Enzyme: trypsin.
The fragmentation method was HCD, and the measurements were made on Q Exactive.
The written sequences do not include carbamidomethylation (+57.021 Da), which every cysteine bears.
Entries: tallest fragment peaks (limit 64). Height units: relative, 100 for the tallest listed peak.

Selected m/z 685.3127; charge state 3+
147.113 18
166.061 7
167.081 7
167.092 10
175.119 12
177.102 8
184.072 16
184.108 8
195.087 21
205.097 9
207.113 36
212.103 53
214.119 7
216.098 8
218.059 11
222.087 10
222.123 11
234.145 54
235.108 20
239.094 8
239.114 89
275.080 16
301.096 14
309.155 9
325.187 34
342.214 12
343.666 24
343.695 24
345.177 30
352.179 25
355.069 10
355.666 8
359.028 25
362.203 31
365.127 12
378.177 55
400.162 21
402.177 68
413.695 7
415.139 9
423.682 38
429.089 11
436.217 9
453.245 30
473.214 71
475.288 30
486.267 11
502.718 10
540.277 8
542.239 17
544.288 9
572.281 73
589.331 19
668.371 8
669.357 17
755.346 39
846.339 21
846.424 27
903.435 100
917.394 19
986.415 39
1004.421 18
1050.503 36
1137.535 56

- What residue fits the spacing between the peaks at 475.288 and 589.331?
  The observed gap, 114.043, agrees with the residue mass of asparagine (N), 114.043.

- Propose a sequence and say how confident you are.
  THYAVNCASFGCPNLQSK
Match confidence: 0.99

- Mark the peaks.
  y1: 147.113
internal FG-CO: 177.102
internal PN-CO: 184.108
internal FG: 205.097
internal YA-CO: 207.113
internal PN: 212.103
internal VN: 214.119
internal QS: 216.098
internal GC: 218.059
y2: 234.145
internal YA: 235.108
b2: 239.114
internal NC: 275.080
internal PNL: 325.187
b6 2+: 343.666
y6 2+: 343.695
y3-NH3: 345.177
y3: 362.203
internal FGC: 365.127
b3: 402.177
b7 2+: 423.682
internal PNLQ: 453.245
b4: 473.214
y4: 475.288
b9 2+: 502.718
internal PNLQS: 540.277
a5: 544.288
b5: 572.281
y5: 589.331
y6-H2O: 668.371
y6-NH3: 669.357
y8: 903.435
b8: 917.394
b9-H2O: 986.415
b9: 1004.421
y9: 1050.503
y10: 1137.535